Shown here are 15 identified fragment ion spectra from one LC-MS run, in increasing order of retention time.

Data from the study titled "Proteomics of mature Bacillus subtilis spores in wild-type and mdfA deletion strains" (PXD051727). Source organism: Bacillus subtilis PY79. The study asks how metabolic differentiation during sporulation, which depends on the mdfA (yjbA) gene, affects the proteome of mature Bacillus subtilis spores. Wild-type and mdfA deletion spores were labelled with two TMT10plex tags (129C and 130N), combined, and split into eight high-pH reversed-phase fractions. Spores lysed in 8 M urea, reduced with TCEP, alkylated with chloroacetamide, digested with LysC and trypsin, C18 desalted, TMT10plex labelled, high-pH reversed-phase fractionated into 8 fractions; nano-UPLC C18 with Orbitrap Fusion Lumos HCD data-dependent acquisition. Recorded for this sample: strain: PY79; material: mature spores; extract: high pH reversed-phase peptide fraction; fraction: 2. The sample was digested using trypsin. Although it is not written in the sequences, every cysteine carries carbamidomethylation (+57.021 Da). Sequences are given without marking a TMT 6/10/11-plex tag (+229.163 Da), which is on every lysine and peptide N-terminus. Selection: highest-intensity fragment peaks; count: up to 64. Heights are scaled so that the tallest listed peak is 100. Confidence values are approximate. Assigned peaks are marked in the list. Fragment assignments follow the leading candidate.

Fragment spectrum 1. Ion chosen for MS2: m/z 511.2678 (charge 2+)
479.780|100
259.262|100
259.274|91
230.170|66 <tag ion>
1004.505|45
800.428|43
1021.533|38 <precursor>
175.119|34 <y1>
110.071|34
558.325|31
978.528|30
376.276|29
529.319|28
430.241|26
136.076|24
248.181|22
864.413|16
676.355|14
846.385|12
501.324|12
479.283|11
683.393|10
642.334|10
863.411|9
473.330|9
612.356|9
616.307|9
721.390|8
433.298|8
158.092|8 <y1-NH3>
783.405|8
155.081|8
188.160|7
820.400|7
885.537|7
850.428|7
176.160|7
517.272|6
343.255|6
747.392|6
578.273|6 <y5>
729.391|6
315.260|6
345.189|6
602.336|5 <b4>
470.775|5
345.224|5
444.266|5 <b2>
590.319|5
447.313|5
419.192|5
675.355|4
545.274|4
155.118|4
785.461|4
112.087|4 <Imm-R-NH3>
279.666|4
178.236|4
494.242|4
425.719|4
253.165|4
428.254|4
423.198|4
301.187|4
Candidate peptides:
1. VDTGMNR - 90%
Mass error: -1.4 ppm
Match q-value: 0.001
Probable second peptide in the scan: LADM[+15.9949]ATR (2+), giving 494.242 [y4], 529.319 [b3], 676.355 [b4], 747.392 [b5]

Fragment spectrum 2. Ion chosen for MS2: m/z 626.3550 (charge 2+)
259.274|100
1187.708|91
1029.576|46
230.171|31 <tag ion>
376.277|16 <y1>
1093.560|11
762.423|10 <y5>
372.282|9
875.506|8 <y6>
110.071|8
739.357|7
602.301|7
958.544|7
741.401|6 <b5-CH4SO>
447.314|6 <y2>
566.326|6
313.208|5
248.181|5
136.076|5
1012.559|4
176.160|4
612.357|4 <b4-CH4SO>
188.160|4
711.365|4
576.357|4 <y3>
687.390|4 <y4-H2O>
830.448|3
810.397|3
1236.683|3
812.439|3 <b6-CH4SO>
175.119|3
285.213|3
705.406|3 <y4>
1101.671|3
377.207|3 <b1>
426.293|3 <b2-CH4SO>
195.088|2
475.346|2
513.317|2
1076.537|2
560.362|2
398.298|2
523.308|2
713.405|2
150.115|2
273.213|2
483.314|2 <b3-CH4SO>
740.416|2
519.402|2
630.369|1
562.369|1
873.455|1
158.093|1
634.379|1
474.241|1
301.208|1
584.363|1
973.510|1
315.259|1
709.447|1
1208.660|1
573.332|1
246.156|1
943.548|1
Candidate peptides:
1. M[+15.9949]IGEEAK - 90%
Mass error: +0.7 ppm
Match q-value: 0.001

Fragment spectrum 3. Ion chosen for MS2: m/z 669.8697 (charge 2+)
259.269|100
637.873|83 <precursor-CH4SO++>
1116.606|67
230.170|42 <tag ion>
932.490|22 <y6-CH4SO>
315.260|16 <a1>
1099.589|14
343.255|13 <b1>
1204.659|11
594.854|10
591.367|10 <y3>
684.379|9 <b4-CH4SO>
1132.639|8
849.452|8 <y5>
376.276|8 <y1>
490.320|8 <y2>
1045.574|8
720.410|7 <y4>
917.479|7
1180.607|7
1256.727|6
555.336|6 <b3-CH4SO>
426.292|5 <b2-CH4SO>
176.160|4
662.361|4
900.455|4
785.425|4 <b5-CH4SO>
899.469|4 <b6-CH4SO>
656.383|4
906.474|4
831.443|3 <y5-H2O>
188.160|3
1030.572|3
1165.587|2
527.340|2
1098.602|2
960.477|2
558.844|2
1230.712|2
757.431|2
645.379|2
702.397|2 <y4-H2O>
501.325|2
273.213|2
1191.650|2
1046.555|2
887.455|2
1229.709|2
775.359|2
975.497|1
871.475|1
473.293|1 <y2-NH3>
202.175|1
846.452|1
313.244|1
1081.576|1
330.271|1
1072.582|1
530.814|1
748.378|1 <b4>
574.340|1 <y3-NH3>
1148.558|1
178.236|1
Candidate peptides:
1. LM[+15.9949]EETNK - 90%
Mass error: -1.3 ppm
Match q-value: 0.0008

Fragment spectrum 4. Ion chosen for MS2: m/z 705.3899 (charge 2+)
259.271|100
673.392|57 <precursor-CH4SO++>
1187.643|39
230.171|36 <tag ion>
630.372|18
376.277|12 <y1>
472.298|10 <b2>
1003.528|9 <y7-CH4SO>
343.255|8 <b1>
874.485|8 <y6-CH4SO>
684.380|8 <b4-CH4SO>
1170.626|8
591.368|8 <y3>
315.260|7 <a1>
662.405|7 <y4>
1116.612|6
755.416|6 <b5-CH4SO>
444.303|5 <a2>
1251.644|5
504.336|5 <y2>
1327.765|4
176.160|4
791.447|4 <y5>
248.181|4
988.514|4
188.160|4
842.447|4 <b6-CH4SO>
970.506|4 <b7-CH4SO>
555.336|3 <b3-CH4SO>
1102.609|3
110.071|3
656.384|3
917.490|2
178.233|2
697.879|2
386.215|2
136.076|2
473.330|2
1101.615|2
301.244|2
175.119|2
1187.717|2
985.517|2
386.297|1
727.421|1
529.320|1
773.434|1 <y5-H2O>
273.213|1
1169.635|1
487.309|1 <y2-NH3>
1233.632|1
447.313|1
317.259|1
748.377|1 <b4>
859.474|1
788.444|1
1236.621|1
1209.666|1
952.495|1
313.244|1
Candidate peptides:
1. LEM[+15.9949]EASQK - 99%
Mass error: +1.1 ppm
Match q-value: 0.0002

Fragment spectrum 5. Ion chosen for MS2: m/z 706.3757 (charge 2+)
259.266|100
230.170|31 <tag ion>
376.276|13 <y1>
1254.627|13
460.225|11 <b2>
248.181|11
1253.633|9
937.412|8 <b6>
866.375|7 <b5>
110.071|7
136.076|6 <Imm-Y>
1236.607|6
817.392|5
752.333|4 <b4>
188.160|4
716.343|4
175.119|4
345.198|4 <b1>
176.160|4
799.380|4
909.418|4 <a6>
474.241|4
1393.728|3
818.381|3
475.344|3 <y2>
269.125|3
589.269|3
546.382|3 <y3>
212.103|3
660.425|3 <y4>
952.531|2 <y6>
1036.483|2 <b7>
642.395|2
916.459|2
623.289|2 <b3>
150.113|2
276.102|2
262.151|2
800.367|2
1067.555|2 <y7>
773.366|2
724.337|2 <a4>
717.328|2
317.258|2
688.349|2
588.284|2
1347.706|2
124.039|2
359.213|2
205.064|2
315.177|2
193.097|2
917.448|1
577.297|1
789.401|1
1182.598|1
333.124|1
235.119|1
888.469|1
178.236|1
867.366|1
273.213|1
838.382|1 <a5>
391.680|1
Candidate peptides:
1. DDYENAVK - 99%
Mass error: -2.0 ppm
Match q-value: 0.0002

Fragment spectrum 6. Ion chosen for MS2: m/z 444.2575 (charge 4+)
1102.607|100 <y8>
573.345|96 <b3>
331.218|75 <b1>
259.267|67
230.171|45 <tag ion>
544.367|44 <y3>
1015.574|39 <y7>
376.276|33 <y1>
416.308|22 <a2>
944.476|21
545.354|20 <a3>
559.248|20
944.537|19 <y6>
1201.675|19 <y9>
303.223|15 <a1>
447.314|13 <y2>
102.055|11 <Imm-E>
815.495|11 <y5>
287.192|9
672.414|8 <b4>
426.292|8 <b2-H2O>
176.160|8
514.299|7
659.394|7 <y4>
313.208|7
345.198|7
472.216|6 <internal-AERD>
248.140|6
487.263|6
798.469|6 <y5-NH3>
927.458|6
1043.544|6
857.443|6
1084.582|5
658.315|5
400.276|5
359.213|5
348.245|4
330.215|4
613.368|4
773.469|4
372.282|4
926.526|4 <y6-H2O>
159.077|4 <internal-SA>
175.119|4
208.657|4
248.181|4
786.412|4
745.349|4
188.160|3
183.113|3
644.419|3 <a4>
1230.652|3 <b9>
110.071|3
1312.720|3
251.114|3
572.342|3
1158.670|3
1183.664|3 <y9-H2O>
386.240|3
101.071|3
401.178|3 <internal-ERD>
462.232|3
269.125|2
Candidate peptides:
1. TIEVSAERDPAK - 99%
Mass error: -1.6 ppm
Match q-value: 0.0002

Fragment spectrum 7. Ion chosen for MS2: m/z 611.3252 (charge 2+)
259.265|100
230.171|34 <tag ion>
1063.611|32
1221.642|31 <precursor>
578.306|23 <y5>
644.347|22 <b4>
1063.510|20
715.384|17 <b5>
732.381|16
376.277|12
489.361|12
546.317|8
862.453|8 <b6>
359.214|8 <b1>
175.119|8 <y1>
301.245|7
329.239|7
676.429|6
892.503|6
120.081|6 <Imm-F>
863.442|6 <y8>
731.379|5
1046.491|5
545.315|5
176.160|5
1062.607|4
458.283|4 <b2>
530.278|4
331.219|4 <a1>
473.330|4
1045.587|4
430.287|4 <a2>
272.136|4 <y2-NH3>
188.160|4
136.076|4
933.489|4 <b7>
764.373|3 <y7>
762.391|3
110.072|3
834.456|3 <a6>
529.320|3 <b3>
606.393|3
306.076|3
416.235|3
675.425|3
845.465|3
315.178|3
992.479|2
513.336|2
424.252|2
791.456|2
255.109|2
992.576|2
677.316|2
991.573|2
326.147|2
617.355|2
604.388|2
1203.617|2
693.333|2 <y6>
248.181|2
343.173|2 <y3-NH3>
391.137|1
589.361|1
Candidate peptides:
1. EVADAFANR - 99%
Mass error: +0.5 ppm
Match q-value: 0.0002
Probable second peptide in the scan: VTDADIK (2+), giving 376.277 [y1], 489.361 [y2], 545.315 [b3], 604.388 [y3], 675.425 [y4], 731.379 [b5]

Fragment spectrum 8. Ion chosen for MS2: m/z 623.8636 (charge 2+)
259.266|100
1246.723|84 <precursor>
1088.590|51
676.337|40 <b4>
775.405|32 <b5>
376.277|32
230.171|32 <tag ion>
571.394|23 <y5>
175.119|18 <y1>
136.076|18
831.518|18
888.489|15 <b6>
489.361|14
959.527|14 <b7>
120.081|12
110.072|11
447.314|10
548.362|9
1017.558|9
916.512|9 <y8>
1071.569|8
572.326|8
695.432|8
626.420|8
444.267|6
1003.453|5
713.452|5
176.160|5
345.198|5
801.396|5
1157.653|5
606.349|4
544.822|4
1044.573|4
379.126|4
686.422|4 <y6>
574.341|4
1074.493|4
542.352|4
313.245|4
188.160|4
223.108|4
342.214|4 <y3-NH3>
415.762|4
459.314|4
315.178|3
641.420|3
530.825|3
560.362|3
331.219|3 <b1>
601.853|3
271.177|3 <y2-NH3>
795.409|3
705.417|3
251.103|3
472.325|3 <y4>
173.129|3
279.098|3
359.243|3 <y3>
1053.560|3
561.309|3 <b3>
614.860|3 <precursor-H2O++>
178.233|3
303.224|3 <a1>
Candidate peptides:
1. TTEDVIAIR - 99%
Mass error: -0.4 ppm
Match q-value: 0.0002

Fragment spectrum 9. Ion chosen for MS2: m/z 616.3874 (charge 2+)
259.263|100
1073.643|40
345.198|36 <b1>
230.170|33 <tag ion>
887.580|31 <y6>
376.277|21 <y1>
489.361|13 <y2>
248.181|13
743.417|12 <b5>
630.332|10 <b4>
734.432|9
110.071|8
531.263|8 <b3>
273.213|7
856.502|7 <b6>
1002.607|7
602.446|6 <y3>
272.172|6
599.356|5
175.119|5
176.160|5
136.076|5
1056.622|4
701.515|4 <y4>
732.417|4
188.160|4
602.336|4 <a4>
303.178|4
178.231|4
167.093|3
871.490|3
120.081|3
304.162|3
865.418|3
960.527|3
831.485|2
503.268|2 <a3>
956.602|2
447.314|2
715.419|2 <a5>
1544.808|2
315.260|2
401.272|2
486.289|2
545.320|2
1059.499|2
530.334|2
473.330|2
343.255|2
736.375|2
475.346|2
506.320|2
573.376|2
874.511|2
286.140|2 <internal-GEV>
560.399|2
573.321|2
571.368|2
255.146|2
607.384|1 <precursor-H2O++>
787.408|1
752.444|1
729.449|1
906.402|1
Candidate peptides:
1. DGEVILK - 98%
Mass error: +1.1 ppm
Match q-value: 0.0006

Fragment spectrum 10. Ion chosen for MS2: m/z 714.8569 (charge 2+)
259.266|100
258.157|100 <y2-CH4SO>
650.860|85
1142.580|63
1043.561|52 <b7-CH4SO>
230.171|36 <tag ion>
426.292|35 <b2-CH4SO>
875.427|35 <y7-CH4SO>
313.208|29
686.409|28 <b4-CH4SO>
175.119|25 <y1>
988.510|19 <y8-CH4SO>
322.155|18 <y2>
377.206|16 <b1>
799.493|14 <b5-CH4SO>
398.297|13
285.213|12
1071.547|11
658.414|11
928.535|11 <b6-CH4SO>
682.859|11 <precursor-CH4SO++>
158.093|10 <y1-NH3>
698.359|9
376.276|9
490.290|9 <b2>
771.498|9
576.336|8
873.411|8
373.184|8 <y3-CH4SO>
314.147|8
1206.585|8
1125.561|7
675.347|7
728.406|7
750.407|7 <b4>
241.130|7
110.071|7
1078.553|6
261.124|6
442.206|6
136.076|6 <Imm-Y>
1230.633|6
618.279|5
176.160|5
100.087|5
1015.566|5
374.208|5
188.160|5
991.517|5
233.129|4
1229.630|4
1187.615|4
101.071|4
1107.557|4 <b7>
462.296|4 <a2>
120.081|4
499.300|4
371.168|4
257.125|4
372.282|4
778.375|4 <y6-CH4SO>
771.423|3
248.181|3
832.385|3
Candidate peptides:
1. M[+15.9949]LPYIEDM[+15.9949]R - 90%
Mass error: +0.1 ppm
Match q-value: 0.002

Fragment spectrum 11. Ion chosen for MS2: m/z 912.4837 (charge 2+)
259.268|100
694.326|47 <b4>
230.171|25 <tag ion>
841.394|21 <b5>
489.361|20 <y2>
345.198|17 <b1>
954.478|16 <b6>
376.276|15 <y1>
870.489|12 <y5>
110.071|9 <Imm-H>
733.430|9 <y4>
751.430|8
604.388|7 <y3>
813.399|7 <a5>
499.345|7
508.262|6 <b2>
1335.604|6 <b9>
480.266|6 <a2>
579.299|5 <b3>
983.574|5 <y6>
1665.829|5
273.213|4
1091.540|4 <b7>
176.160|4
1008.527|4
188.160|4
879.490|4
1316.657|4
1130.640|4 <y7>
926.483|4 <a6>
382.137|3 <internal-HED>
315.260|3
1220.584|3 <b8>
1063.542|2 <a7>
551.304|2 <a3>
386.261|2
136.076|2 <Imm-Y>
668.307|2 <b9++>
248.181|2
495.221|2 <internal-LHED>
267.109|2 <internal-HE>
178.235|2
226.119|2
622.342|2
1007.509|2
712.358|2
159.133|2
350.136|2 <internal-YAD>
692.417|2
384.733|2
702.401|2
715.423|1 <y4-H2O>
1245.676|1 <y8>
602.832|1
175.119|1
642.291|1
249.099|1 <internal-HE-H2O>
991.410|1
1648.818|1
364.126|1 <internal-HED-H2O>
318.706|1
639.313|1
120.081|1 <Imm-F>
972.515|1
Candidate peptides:
1. DYADFLHEDLK - 99%
Mass error: +1.2 ppm
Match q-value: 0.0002

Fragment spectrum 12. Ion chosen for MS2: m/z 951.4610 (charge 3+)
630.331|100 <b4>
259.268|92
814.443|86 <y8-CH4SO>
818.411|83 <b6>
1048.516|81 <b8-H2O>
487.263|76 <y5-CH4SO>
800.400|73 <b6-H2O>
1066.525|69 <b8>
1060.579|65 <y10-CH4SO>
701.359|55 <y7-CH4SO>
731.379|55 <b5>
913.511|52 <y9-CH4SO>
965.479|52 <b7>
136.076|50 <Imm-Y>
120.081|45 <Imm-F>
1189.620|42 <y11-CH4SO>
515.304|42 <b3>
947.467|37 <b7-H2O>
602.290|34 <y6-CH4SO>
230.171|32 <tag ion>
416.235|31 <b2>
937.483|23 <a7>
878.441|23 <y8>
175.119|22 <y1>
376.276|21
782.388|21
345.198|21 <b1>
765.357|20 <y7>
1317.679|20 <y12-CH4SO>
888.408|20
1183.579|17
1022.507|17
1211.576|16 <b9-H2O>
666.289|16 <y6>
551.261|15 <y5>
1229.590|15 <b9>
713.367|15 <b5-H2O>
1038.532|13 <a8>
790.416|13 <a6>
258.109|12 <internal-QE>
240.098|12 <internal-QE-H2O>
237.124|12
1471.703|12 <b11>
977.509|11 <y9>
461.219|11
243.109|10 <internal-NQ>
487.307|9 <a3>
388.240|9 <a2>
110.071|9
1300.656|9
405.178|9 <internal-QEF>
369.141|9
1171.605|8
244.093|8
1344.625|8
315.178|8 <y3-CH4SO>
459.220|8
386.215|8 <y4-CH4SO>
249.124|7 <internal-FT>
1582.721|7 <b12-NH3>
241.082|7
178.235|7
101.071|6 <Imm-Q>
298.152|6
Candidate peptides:
1. DAVDTSFTYNQQEFVIVDTAGM[+15.9949]R - 99%
Mass error: +2.6 ppm
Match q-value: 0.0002

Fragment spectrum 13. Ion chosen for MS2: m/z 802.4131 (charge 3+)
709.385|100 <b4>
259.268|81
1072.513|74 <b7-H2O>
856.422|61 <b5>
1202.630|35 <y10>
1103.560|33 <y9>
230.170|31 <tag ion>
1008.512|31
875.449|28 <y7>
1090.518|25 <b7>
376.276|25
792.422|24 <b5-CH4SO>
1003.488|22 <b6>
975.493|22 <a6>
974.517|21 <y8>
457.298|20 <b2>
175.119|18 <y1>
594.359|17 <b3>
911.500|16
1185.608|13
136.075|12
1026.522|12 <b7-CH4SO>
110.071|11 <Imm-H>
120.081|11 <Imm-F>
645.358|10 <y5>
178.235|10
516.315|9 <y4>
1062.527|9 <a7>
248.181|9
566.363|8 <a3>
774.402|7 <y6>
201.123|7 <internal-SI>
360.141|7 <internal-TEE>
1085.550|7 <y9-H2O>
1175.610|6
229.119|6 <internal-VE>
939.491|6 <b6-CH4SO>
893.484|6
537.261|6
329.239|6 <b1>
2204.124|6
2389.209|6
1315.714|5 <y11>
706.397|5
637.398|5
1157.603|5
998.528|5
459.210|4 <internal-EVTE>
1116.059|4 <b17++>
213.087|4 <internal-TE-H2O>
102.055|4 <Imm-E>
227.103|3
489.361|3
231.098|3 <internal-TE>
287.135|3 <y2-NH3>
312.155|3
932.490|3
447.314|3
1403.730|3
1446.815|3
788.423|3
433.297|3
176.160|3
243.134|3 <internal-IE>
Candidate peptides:
1. VQHDM[+15.9949]FSIVEVTEEVIER - 99%
Mass error: +1.1 ppm
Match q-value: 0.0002

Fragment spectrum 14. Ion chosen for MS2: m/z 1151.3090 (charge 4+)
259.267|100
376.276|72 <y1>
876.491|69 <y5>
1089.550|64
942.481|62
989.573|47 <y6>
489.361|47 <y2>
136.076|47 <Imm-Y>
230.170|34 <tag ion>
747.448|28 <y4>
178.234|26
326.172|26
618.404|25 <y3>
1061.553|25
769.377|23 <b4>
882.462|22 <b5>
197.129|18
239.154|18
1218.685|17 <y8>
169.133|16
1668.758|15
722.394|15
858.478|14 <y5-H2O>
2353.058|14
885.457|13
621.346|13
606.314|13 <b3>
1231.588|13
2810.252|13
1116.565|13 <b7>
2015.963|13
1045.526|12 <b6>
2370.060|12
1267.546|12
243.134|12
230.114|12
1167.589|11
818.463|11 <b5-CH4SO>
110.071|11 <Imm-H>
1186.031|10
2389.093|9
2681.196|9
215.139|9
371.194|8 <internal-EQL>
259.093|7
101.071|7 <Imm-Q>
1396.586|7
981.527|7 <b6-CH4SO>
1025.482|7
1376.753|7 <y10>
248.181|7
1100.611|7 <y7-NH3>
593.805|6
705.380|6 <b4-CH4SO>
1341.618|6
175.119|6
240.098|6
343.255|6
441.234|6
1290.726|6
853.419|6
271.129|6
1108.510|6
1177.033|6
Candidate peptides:
1. TM[+15.9949]QYLYANGDQHVFM[+15.9949]DTSSYEQLELSATQIEEELK - 90%
Mass error: +4.3 ppm
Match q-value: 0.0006

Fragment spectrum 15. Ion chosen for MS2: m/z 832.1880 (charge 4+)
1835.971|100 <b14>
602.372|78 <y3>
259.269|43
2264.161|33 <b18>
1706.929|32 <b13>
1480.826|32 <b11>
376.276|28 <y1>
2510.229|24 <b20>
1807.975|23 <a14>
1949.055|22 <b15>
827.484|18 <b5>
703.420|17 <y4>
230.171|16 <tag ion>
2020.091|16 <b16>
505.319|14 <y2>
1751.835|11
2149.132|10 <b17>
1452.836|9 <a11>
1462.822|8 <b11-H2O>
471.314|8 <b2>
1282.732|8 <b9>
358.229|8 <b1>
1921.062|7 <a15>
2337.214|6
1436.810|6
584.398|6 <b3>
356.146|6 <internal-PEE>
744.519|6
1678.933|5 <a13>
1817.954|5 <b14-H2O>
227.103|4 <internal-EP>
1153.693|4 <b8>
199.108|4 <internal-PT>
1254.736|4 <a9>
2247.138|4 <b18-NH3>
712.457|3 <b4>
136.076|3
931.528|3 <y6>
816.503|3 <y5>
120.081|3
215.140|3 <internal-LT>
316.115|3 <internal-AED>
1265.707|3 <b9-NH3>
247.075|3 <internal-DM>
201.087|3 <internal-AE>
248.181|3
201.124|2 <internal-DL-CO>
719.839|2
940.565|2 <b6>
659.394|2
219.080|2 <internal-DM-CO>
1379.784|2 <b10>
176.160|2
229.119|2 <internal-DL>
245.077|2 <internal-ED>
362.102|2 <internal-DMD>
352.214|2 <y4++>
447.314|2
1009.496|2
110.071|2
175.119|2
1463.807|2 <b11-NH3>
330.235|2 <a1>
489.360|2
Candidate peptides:
1. QLLQDLGREPTPEEIAEDMDLTPEK - 99%
Mass error: +1.9 ppm
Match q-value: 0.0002